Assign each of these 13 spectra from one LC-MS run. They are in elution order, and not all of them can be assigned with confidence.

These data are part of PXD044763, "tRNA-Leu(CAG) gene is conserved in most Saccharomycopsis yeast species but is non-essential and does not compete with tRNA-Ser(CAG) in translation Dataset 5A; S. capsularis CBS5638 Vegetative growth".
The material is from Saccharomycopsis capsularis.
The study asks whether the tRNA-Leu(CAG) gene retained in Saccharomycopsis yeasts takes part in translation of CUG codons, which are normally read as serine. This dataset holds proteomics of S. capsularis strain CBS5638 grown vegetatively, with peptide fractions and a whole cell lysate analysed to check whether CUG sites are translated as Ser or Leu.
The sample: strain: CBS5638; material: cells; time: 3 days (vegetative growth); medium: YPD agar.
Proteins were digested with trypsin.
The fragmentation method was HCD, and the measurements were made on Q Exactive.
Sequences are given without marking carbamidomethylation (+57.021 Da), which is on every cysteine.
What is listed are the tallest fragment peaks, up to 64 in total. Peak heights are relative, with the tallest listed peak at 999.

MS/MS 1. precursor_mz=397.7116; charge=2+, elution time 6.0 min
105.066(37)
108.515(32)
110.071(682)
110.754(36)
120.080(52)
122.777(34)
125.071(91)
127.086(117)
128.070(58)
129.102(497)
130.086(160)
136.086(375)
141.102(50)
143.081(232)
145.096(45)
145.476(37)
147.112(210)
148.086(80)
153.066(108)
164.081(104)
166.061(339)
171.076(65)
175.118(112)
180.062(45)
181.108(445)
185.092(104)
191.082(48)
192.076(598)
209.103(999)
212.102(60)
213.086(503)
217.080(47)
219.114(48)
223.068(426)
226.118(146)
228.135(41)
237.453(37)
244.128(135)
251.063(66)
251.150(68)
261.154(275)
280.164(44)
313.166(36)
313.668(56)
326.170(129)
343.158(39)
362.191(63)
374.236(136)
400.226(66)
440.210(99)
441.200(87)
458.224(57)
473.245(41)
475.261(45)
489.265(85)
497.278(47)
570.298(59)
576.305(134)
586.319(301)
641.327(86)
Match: AHPDINK (95%)
What each peak is:
110.071 imm. H
129.102 y1-H2O
130.086 y1-NH3
147.112 y1
181.108 a2
209.103 b2
244.128 y2-NH3
261.154 y2
326.170 internal PDI
343.158 internal DIN
362.191 y6++
374.236 y3
440.210 internal PDIN
489.265 y4
586.319 y5

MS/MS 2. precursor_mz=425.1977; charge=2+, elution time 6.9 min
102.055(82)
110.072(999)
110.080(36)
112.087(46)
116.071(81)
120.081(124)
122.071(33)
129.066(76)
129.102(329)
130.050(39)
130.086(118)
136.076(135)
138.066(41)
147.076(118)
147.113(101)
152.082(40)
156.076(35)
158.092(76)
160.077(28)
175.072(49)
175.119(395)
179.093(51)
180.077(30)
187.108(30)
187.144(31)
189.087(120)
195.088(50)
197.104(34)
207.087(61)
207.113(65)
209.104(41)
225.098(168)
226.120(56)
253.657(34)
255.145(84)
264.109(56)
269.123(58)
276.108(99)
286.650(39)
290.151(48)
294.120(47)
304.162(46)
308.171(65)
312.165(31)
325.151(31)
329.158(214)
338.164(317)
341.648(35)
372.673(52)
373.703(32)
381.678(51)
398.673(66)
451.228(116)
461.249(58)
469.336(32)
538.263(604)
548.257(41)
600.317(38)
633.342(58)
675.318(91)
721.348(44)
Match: SSHSFER (95%)
What each peak is:
102.055 imm. E
110.072 imm. H
112.087 imm. R-NH3
120.081 imm. F
147.076 a2
158.092 y1-NH3
175.072 b2
175.119 y1
197.104 internal SH-CO
207.087 internal SH-H2O
225.098 internal SH
294.120 b3-H2O
304.162 y2
329.158 y5-H2O++
338.164 y5++
372.673 y6-H2O++
381.678 y6++
451.228 y3
538.263 y4
675.318 y5

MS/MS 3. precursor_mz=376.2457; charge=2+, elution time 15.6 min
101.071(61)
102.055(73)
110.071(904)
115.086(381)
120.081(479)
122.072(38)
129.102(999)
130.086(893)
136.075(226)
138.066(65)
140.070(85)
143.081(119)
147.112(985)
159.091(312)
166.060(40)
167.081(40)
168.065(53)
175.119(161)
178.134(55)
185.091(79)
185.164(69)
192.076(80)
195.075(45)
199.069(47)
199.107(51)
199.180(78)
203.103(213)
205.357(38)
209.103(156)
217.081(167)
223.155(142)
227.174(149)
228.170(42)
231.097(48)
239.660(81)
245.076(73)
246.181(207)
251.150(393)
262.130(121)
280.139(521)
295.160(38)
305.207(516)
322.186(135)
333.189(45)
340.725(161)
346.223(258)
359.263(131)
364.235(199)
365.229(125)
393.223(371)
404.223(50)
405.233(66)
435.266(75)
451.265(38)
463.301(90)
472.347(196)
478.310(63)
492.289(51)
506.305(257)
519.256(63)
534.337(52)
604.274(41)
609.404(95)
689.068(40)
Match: AAHLLVK (95%)
What each peak is:
110.071 imm. H
115.086 a2
129.102 y1-H2O
130.086 y1-NH3
143.081 b2
147.112 y1
199.180 internal LL-CO
209.103 internal AH
223.155 internal HL-CO
227.174 internal LL
228.170 y2-H2O
246.181 y2
251.150 internal HL
262.130 b3-H2O
280.139 b3
305.207 y5++
322.186 internal AHL
340.725 y6++
359.263 y3
364.235 internal HLL
365.229 a4
393.223 b4
435.266 internal AHLL
463.301 internal HLLV
472.347 y4
478.310 a5
506.305 b5
609.404 y5

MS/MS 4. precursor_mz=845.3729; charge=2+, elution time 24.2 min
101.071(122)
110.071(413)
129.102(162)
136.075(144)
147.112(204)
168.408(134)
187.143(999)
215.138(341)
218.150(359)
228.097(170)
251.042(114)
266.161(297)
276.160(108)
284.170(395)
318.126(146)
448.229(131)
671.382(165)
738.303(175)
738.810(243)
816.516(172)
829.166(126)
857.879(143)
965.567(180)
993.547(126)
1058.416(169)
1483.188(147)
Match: no peptide assigned

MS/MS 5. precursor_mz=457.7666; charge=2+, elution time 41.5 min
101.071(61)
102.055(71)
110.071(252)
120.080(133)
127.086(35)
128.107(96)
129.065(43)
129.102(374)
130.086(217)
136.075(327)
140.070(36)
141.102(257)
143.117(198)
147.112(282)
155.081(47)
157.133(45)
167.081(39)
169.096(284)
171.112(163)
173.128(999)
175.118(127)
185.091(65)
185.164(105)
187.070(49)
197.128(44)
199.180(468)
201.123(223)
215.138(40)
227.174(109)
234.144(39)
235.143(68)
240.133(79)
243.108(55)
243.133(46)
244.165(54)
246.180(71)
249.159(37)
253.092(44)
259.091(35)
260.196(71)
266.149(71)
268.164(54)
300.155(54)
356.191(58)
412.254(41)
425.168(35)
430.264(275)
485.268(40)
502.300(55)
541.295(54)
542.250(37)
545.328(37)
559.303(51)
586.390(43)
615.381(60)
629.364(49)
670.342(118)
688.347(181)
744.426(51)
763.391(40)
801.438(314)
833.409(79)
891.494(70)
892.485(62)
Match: IEGLQNLK (95%)
What each peak is:
101.071 imm. Q
102.055 imm. E
129.102 y1-H2O
130.086 y1-NH3
147.112 y1
215.138 a2
243.133 b2
260.196 y2
300.155 b3
485.268 y4-NH3
502.300 y4
541.295 b5
615.381 y5
801.438 y7

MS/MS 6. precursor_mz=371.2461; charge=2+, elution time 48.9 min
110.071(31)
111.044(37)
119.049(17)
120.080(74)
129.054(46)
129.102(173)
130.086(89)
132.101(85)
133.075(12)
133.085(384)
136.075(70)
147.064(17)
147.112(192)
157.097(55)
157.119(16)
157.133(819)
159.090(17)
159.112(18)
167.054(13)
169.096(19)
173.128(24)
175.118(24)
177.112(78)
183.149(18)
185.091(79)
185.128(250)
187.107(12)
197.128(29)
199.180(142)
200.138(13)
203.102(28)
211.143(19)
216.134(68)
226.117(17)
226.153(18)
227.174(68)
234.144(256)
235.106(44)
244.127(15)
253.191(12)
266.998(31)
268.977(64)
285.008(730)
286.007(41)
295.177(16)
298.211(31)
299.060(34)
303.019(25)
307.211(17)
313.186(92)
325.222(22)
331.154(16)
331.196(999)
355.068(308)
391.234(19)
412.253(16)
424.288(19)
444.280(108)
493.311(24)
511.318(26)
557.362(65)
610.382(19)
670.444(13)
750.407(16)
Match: ALLIPSK (98%)
What each peak is:
129.102 y1-H2O
130.086 y1-NH3
147.112 y1
157.097 internal PS-CO
157.133 a2
183.149 internal IP-CO
185.091 internal PS
185.128 b2
199.180 internal LL-CO
211.143 internal IP
216.134 y2-H2O
227.174 internal LL
234.144 y2
298.211 b3
313.186 y3-H2O
331.196 y3
444.280 y4
557.362 y5
670.444 y6

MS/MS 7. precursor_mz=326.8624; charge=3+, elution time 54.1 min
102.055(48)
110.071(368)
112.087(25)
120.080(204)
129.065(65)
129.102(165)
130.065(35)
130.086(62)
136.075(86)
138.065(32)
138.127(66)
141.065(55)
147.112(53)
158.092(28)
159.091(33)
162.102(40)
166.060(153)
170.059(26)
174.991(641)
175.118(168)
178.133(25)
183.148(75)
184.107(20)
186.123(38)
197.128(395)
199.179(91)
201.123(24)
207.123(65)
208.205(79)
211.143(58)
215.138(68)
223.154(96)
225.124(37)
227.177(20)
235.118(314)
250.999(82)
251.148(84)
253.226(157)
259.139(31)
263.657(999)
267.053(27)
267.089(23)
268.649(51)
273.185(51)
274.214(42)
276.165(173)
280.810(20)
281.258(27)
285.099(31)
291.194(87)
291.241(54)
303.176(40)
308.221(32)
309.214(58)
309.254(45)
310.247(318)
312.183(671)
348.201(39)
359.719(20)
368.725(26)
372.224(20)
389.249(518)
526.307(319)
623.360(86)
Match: ELLPHITR (98%)
What each peak is:
102.055 a1
110.071 imm. H
112.087 imm. R-NH3
158.092 y1-NH3
175.118 y1
183.148 internal LP-CO
186.123 y3-H2O++
207.123 internal PH-CO
211.143 internal LP
215.138 a2
223.154 internal HI-CO
225.124 b2-H2O
235.118 internal PH
251.148 internal HI
259.139 y2-NH3
263.657 y4++
276.165 y2
303.176 y5-H2O++
312.183 y5++
348.201 internal LPH
359.719 y6-H2O++
368.725 y6++
372.224 y3-NH3
389.249 y3
526.307 y4
623.360 y5

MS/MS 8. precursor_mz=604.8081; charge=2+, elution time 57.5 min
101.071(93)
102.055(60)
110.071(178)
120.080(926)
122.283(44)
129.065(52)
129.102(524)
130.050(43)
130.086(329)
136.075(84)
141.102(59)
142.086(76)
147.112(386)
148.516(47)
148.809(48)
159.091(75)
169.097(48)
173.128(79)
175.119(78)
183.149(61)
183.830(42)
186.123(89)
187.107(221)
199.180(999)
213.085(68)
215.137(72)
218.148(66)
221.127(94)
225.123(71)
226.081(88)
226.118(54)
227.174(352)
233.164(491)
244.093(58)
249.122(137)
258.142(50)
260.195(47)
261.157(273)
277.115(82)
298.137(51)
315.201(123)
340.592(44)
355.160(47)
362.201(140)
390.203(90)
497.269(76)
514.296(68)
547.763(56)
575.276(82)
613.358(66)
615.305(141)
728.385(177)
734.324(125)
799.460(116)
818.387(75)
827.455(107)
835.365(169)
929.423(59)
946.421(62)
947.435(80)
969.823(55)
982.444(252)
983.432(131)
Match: unknown

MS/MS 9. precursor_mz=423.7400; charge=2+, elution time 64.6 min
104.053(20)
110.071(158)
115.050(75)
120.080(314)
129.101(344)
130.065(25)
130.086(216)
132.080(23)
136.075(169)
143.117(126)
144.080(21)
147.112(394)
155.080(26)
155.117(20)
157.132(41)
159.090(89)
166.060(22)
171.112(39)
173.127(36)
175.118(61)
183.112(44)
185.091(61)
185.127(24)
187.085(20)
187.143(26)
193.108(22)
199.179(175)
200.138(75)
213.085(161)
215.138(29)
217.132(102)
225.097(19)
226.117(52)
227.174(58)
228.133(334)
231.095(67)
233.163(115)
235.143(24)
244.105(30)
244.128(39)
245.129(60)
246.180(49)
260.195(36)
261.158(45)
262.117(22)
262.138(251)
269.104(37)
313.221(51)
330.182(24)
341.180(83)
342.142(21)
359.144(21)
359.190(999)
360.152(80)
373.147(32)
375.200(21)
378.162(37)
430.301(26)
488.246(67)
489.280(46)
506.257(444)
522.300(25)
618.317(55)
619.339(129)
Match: GGLIFPDK (95%)
What each peak is:
115.050 b2
120.080 imm. F
129.101 y1-H2O
130.086 y1-NH3
143.117 internal GL-CO
147.112 y1
171.112 internal GL
185.091 internal PD-CO
199.179 internal LI-CO
200.138 a3
213.085 internal PD
227.174 internal LI
228.133 b3
233.163 internal IF-CO
244.128 y2-H2O
261.158 internal IF
262.138 y2
341.180 y3-H2O
359.190 y3
360.152 internal FPD
488.246 y4-H2O
506.257 y4
619.339 y5

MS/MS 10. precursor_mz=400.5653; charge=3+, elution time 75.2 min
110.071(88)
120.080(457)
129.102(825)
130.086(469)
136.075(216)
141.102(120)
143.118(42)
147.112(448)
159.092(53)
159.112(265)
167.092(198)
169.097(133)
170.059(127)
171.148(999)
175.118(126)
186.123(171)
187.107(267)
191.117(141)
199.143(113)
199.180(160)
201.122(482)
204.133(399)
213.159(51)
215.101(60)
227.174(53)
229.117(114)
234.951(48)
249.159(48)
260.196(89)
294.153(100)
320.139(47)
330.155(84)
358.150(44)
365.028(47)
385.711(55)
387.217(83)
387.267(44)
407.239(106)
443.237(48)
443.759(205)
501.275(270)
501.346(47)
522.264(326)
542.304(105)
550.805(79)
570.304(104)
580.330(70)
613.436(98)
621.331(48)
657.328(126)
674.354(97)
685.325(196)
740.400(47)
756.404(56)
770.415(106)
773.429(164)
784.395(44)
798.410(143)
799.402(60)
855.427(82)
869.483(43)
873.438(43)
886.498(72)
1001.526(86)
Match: none found

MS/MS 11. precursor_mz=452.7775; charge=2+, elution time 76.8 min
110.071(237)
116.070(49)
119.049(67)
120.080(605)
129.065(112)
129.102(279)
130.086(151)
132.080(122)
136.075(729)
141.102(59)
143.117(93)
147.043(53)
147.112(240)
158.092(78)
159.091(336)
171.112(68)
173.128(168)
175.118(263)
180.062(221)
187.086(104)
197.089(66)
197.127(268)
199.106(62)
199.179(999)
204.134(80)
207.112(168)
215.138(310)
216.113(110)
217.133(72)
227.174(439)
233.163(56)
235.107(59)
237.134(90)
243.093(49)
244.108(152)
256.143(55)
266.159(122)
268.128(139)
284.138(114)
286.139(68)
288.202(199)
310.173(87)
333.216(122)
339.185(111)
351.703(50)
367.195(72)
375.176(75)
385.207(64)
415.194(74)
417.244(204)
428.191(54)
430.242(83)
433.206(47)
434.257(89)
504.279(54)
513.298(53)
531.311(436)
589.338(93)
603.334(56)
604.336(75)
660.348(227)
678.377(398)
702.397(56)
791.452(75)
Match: LLFPTSVK (98%)
What each peak is:
120.080 imm. F
129.102 y1-H2O
130.086 y1-NH3
147.112 y1
199.179 a2
227.174 b2
266.159 y5++
268.128 internal PTS-H2O
286.139 internal PTS
385.207 internal PTSV
433.206 internal FPTS
434.257 y4
513.298 y5-H2O
531.311 y5
678.377 y6

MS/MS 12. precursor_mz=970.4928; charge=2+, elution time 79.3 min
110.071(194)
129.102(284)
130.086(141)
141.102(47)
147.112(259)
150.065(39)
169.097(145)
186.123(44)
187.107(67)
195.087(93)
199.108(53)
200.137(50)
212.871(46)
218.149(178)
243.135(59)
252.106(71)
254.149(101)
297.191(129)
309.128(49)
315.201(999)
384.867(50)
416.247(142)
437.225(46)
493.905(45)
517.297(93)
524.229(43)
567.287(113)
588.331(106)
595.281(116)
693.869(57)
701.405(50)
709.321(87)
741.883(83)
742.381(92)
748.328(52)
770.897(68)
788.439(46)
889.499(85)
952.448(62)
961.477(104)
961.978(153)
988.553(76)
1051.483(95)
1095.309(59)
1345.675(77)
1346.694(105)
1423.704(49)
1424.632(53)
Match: not identified

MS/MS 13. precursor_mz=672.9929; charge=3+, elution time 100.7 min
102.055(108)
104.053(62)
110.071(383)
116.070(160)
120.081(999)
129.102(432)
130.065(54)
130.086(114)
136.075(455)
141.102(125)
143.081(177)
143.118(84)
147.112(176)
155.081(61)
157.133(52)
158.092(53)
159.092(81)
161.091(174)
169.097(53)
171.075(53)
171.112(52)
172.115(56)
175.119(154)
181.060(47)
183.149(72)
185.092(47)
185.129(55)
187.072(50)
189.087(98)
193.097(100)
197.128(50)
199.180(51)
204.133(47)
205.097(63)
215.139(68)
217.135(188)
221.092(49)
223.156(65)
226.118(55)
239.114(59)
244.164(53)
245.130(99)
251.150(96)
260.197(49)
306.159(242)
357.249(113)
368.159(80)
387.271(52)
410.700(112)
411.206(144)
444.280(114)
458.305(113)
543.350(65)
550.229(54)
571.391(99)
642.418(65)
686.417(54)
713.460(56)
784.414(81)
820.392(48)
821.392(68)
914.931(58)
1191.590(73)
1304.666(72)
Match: no confident match